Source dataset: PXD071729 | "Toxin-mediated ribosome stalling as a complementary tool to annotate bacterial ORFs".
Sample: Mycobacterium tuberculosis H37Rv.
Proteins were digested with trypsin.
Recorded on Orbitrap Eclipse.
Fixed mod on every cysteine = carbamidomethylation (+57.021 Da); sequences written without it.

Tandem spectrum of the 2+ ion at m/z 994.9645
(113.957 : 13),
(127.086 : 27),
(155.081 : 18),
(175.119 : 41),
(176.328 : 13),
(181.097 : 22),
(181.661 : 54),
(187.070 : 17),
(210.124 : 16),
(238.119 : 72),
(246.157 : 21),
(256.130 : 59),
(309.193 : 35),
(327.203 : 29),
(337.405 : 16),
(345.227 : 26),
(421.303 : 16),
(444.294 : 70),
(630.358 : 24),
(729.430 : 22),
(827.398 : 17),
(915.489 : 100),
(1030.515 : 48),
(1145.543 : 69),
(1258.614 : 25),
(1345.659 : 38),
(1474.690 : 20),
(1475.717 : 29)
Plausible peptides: {"GPTVCESIDDGEVADVVAR": "very high"}
Mods: only the fixed ones | Monoisotopic mass: 1987.9157 Da | Precursor mass error: -0.6 ppm | Matched intensity: 73% | Bond coverage: 14 of 18 | Taxon: Mycobacterium tuberculosis | Order taken from the database: G1-P2, V4-C5, G11-E12, A14-D15
Peak annotations: 127.086 is a2 | 155.081 is b2 | 175.119 is y1 | 187.070 is internal GE | 238.119 is b3-H2O | 246.157 is y2 | 256.130 is b3 | 345.227 is y3 | 444.294 is y4 | 630.358 is y6 | 729.430 is y7 | 915.489 is y9 | 1030.515 is y10 | 1145.543 is y11 | 1258.614 is y12 | 1345.659 is y13 | 1474.690 is y14